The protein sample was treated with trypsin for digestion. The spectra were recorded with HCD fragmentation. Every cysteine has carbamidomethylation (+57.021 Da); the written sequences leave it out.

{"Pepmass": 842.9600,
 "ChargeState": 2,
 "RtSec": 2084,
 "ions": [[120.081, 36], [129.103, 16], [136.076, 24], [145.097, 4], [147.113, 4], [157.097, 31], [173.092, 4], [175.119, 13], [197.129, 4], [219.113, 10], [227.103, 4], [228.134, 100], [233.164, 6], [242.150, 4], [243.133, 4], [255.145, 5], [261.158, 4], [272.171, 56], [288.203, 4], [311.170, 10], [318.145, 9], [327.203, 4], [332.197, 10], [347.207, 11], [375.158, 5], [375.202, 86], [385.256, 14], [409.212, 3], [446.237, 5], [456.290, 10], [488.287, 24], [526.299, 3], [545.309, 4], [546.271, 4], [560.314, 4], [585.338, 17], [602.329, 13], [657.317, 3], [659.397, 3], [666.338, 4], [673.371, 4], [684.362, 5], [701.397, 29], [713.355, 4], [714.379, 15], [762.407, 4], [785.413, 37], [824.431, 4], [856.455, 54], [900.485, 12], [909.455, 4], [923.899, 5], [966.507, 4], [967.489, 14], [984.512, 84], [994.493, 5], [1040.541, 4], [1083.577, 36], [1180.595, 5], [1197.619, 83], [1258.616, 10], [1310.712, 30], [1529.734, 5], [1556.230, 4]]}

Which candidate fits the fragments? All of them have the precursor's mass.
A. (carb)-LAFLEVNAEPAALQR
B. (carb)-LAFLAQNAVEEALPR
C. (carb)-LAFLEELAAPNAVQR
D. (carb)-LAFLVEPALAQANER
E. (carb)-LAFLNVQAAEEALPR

The answer is E. b and y ions matched in the spectrum: 7 for A, 12 for B, 7 for C, 7 for D and 19 for E.

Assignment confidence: 99%
Assignments:
175.119 y1
272.171 y2
385.256 y3
456.290 y4
585.338 y5
714.379 y6
785.413 y7
856.455 y8
984.512 y9
1083.577 y10
1197.619 y11
1310.712 y12
157.097 b1
228.134 b2
375.202 b3
488.287 b4
602.329 b5
701.397 b6
900.485 b8
255.145 y2-17
966.507 y9-18
967.489 y9-17
1180.595 y11-17
129.103 a1
347.207 a3
219.113 int. AF
233.164 int. FL-28
261.158 int. FL
327.203 int. LNV
332.197 int. AFL
446.237 int. AFLN
120.081 imm F